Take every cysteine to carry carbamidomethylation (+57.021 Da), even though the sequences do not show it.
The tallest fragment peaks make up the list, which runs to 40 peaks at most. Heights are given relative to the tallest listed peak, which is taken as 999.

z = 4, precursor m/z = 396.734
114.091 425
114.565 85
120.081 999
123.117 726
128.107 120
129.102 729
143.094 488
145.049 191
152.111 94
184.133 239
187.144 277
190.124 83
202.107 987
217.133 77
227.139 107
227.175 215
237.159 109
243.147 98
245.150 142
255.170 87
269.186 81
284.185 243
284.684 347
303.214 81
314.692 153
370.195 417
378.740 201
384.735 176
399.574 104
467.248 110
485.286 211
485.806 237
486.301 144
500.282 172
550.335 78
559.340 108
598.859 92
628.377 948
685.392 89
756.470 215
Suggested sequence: [+42.0106]-VLDPFTIKPLDRK
P(correct): 85%
Modified residues: acetylation on the N-terminus; Theoretical neutral mass: 1582.9083 Da; Explained intensity: 51%; Protein: Transketolase (Tkt, P40142)
Fragment annotation: [(303.214, "y2"), (152.111, "y2²⁺"), (628.377, "y5"), (314.692, "y5²⁺"), (756.470, "y6"), (378.740, "y6²⁺"), (485.806, "y8²⁺"), (559.340, "y9²⁺"), (255.170, "b2"), (370.195, "b3"), (467.248, "b4"), (129.102, "y1-H2O"), (550.335, "y9-H2O²⁺"), (598.859, "y10-H2O²⁺"), (237.159, "b2-H2O"), (114.091, "a1"), (227.175, "a2"), (120.081, "F immonium")]

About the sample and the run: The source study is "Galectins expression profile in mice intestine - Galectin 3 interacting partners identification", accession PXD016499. Sample origin: Mus musculus. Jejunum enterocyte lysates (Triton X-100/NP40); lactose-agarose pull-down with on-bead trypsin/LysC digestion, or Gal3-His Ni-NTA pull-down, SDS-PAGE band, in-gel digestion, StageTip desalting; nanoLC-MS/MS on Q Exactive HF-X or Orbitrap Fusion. Protein cleavage by trypsin. Peptides were fragmented with HCD.